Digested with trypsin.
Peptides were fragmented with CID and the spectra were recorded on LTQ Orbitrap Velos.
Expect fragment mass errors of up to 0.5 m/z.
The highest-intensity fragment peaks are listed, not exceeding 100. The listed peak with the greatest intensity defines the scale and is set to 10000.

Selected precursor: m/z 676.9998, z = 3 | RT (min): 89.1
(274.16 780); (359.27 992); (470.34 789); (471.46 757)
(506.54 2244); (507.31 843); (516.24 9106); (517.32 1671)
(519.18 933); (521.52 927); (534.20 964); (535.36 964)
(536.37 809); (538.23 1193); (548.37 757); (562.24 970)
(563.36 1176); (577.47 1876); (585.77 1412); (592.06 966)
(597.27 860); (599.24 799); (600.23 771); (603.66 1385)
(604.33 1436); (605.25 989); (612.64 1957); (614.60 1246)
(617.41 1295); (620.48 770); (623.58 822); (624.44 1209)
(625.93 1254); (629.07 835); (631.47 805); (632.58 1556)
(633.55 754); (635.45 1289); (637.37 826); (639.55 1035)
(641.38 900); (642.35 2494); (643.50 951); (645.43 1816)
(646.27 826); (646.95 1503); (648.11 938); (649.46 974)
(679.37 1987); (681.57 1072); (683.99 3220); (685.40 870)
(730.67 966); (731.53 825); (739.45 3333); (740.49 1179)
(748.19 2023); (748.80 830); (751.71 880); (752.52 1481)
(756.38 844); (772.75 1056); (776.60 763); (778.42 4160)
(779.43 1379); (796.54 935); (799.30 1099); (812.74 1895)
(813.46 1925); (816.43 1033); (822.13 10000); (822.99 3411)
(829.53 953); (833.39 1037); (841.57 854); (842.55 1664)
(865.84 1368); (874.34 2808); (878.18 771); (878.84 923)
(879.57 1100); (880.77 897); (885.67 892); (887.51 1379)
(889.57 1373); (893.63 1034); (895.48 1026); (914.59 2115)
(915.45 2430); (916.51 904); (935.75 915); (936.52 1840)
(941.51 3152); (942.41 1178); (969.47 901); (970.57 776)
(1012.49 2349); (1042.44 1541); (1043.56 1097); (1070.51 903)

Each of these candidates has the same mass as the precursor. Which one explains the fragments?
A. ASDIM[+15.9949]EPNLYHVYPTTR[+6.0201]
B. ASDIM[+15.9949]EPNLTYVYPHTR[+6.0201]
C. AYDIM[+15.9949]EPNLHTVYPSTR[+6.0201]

B.

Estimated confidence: 0.99
Peak assignments:
274.16: b3
516.24: y4
517.32: y4 iso1
534.20: b5
548.37: y13+++
635.45: y10++
679.37: y5
683.99: y11++
739.45: y12-H2O++
778.42: y6
779.43: y6 iso1
822.13: y13++
874.34: b8 or b15++
941.51: y7
942.41: y7 iso1
1042.44: y8
1043.56: y8 iso1